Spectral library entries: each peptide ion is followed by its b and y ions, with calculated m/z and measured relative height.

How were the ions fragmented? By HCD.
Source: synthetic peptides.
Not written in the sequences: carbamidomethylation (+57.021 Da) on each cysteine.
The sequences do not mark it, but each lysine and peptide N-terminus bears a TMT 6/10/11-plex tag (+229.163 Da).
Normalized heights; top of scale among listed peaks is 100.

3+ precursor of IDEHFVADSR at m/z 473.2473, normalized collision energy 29
175.119 3 y1
262.151 91 y2
343.254 2 b1
362.695 100 b4 2+
377.178 6 y3
416.209 7 y7 2+
436.229 45 b5 2+
448.215 37 y4
458.281 49 b2
480.730 13 y8 2+
485.763 15 b6 2+
521.282 5 b7 2+
547.283 63 y5
578.795 37 b8 2+
587.324 65 b3
694.352 51 y6
724.383 33 b4
871.451 1 b5

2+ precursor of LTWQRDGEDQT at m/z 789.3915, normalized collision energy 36
120.066 1 y1
343.254 22 b1
444.302 17 b2
457.774 5 b5 2+
515.288 22 b6 2+
543.798 2 b7 2+
608.320 12 b8 2+
630.381 11 b3
665.833 100 b9 2+
729.862 11 b10 2+
820.343 3 y7
948.402 3 y8
1134.481 6 y9
1235.529 11 y10
1330.659 1 b9

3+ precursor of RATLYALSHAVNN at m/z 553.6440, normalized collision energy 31
133.061 10 y1
247.104 21 y2
336.224 1 b4 2+
346.172 3 y3
417.755 2 b5 2+
453.274 7 b6 2+
509.816 12 b7 2+
553.332 100 b8 2+
621.861 34 b9 2+
657.380 40 b10 2+
706.914 16 b11 2+
763.936 3 b12 2+
1105.657 5 b8